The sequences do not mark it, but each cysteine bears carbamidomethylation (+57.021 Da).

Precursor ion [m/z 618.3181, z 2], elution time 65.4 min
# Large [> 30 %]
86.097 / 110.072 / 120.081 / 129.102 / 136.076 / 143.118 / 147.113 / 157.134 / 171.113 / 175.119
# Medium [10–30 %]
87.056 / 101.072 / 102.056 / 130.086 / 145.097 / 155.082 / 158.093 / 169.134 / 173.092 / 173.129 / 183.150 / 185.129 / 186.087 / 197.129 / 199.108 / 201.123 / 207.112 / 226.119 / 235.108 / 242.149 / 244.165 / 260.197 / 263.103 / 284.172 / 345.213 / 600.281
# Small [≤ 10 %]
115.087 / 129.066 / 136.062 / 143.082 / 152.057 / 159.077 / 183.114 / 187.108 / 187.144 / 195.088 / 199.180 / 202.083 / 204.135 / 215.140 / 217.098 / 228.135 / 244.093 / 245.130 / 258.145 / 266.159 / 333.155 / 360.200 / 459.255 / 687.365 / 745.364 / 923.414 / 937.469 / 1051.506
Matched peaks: 147.113 y1; 345.213 y3; 459.255 y4; 687.365 y6; 937.469 y8; 1051.506 y9; 185.129 b2; 129.102 y1-H2O; 130.086 y1-NH3; 157.134 a2; 86.097 immonium L/I; 87.056 immonium N; 136.076 immonium Y
Putative peptide: AINSYDLNPTK
Conf.: 99%
Also possible: n/a
Explained intensity: 37%; Cleavages seen: 6 of 10; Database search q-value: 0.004; Protein: Glutamate carboxypeptidase 2 homolog (gcp-2.1, P91406); Measured neutral mass: 1234.622 Da; Peptide ends: one end was not made by the enzyme; Order taken from the database: A1-I2, S4-Y5, D6-L7, P9-T10

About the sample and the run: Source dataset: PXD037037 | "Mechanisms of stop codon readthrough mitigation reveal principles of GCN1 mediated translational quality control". The study covers Caenorhabditis elegans and Homo sapiens. enzyme=trypsin. Mass spectrometer: Q Exactive HF. Fragmentation method: HCD.